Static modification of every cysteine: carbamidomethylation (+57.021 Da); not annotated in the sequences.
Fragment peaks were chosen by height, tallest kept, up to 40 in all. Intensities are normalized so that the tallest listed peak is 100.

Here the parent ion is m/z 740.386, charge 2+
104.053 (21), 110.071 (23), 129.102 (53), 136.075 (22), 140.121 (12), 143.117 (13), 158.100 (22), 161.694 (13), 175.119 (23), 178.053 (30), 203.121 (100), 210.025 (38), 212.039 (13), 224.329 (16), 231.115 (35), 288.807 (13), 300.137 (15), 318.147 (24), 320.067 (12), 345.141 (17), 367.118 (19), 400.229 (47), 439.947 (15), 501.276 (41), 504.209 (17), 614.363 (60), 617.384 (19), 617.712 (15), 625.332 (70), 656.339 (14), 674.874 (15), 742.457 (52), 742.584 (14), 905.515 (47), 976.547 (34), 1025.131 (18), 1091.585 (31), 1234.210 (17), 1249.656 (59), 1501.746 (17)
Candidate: MVSADAYKITPGAR (firm)
Backbone bonds with an ion: 11 of 13
From protein: 2',3'-cyclic-nucleotide 3'-phosphodiesterase (CNP, P09543)
Location: 80-93
Protein's organism: Homo sapiens
Observed mass: 1478.757 Da
Order not shown by the fragments: P11-A13
Identified fragments: 104.053 immonium M; 136.075 immonium Y; 175.119 y1+; 203.121 a2+; 231.115 b2+; 300.137 b3-H2O+; 318.147 b3+; 345.141 int(SADA); 400.229 y4+; 501.276 y5+; 504.209 b5+; 614.363 y6+; 625.332 y12++; 674.874 y13++; 742.457 y7+; 905.515 y8+; 976.547 y9+; 1091.585 y10+; 1249.656 y12+

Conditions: The study covers Homo sapiens and Mus musculus. Cleaved with trypsin. Mass spectrometer used: Q Exactive.